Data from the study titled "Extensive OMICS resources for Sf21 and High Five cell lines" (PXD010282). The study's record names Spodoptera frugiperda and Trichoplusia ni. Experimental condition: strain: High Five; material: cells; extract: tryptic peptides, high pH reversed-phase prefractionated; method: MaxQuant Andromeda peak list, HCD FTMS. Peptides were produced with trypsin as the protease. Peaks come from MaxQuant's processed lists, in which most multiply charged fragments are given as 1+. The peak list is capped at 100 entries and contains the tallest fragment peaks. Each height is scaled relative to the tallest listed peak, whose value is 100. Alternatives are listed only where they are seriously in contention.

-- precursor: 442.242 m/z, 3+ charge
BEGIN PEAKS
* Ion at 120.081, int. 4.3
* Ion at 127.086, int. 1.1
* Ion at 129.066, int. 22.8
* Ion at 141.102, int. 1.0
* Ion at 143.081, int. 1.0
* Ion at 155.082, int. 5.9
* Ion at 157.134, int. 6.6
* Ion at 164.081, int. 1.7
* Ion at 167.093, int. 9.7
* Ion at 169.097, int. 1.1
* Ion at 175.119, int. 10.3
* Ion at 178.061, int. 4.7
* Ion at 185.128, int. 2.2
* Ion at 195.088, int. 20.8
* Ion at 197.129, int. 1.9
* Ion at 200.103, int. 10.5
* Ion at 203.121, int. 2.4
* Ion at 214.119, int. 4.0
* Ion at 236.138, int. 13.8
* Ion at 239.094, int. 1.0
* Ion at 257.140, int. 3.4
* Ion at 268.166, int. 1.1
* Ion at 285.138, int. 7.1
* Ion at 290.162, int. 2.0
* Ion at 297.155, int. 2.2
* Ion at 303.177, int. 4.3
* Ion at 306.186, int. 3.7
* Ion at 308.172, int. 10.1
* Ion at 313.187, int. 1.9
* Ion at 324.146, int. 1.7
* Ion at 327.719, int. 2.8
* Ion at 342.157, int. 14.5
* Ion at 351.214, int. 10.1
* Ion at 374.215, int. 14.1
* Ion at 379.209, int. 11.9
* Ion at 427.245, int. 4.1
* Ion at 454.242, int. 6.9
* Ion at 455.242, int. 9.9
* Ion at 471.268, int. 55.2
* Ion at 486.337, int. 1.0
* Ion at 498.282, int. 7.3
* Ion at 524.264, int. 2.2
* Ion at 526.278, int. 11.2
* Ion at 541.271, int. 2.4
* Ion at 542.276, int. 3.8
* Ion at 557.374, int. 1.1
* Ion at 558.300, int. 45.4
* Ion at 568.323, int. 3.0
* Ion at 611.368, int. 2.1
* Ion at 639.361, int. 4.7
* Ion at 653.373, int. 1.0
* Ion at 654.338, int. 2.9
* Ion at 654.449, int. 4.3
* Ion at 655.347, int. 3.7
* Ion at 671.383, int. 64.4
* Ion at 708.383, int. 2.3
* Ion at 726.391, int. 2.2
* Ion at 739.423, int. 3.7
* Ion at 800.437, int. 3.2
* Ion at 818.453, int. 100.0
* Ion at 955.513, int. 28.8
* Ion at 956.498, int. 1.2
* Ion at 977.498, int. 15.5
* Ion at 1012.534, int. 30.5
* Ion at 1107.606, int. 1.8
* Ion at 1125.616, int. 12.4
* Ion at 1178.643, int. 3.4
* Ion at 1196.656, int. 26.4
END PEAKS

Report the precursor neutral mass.
First m/z − 1.00728, then × 3: 1323.704 Da.

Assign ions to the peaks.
{"175.119": "y1 +R", "303.177": "y2 +Q", "374.215": "y3 +A", "471.268": "y4 +P", "236.138": "y4++", "558.300": "y5 +S", "671.383": "y6 +L", "818.453": "y7 +F", "955.513": "y8 +H", "1012.534": "y9 +G", "1125.616": "y10 +L", "1196.656": "y11 +A", "129.066": "b2 +GA", "200.103": "b3 +A", "313.187": "b4 +L", "654.338": "b7 +GHF", "454.242": "y4-NH3", "541.271": "y5-NH3", "653.373": "y6-H2O", "800.437": "y7-H2O", "1107.606": "y10-H2O", "1178.643": "y11-H2O", "141.102": "int PA-CO", "143.081": "int AA", "157.134": "int AL-CO", "167.093": "int GH-CO", "169.097": "int PA", "185.128": "int AL", "195.088": "int GH", "297.155": "int PAQ", "308.172": "int LGH", "342.157": "int GHF", "379.209": "int ALGH", "455.242": "int LGHF", "120.081": "immonium F"}

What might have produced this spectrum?
GAALGHFLSPAQR
Estimated probability: 0.99

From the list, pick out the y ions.
y1, y2, y3, y4, y5, y6, y7, y8, y9, y10 and y11.

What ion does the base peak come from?
The peak at m/z 818.453 is y7: the last 7 residues (FLSPAQR), charge 1+.

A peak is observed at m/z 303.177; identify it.
Peak m/z 303.177 -> y2: the last 2 residues (QR), charge 1+.